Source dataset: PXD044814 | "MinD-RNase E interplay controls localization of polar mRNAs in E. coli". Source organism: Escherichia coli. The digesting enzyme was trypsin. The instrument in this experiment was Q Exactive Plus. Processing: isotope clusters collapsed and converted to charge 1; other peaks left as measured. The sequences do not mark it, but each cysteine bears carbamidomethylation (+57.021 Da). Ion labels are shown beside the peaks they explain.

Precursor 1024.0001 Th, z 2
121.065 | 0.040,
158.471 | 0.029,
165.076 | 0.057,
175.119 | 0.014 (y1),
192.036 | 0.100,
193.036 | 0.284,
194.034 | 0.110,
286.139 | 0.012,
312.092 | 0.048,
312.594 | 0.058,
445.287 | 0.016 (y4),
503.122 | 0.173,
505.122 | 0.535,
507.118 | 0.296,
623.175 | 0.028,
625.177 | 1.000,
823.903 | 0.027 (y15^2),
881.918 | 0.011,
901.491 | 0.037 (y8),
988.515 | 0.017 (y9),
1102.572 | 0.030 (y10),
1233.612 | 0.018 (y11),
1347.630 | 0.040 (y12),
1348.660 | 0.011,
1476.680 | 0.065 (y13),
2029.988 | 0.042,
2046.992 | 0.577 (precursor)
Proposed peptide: ATIDGLENMNSPEMVAAKR [90%]
Mods: none | Calculated mass: 2045.9874 Da | Share of listed intensity explained: 23% | Bonds covered: 9 of 18 | Protein: Small ribosomal subunit protein uS5 (rpsE, P0A7W3) | Location: 139-157 | Neutral mass: 2045.986 Da | Residues whose order the peaks leave open: A1-D4, G5-L6, P12-V15, A16-K18